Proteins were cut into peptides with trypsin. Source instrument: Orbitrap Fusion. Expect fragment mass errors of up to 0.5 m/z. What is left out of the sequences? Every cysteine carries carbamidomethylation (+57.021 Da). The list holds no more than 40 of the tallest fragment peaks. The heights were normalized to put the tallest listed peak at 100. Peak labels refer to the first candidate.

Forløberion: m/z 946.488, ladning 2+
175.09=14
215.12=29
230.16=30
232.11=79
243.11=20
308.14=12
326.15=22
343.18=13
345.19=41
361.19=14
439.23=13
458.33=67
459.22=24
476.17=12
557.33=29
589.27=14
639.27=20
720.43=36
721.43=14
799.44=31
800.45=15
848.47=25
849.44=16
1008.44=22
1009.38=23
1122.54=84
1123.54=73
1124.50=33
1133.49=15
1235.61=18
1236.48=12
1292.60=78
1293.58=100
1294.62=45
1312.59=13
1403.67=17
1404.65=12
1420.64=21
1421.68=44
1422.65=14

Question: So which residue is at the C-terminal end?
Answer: Arginine, i.e. R.

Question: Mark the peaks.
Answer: 175.09 -> y1, 215.12 -> a2 or y2-NH3, 232.11 -> y2, 243.11 -> b2, 326.15 -> b3-H2O, 345.19 -> y3, 458.33 -> y4, 459.22 -> y4 isotope, 557.33 -> y5, 639.27 -> b6-H2O, 720.43 -> y6, 721.43 -> y6 isotope, 848.47 -> y7, 849.44 -> y7 isotope, 1008.44 -> y8, 1122.54 -> y9, 1123.54 -> y9 isotope, 1235.61 -> y10, 1236.48 -> y10 isotope, 1292.60 -> y11, 1403.67 -> y12-NH3, 1404.65 -> y12-NH3 isotope, 1420.64 -> y12

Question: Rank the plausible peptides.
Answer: ELTQQGINCQYVLIGR (99%)

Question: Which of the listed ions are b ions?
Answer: b2.

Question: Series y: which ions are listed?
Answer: y1, y2, y3, y4, y5, y6, y7, y8, y9, y10, y11 and y12.

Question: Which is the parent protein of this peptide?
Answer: ATP synthase gamma chain (atpG, Q112Z7), residues 107 to 122.

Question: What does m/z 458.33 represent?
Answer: The peak at m/z 458.33 belongs to y4, i.e. the last 4 residues (LIGR), charge 1+.